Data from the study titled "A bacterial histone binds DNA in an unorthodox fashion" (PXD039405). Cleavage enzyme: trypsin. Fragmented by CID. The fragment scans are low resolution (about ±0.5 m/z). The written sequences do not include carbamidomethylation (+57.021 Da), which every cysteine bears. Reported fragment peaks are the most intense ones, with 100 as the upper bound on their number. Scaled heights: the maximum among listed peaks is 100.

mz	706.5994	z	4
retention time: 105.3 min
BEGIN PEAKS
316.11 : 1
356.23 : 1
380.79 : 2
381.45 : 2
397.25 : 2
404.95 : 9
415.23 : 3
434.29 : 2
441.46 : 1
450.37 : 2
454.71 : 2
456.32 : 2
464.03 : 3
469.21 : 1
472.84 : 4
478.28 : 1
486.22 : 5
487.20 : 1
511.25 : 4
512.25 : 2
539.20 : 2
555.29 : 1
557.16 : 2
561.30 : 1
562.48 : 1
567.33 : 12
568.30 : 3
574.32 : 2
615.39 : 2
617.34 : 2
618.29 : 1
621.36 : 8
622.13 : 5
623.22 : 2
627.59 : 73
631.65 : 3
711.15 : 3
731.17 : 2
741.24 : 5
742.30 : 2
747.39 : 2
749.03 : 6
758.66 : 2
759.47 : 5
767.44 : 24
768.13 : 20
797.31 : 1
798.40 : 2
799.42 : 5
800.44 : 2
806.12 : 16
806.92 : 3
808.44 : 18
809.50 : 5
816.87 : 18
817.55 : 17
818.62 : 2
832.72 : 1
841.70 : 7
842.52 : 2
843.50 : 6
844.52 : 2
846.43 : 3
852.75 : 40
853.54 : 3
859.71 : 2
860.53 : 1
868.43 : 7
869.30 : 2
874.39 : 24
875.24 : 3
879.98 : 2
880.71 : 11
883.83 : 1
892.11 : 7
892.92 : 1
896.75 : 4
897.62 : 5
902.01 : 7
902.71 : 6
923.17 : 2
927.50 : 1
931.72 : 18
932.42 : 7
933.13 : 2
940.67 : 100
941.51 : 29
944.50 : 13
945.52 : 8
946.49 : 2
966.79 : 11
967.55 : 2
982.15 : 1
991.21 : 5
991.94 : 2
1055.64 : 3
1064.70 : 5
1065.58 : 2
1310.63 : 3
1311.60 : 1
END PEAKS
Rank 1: GKPATLQFTPTANSFDTTVDFQGSHR
Estimated confidence: firm
Formula: C124H187N35O41
Theoretical neutral mass: 2822.3624 Da
Error: +2.2 ppm
Intensity explained: 35%
Backbone bonds with an ion: 7 of 25
Order taken from the database: G1-Q7, T11-A12, S14-V19, D20-R26
Matched peaks: 567.33 y5-NH3; 627.59 y17+++; 749.03 y13++; 806.12 y14++; 843.50 b8; 844.52 b8 M+1; 846.43 y7; 892.11 y16++; 940.67 y17++; 944.50 b9; 991.21 y18++; 1064.70 y19++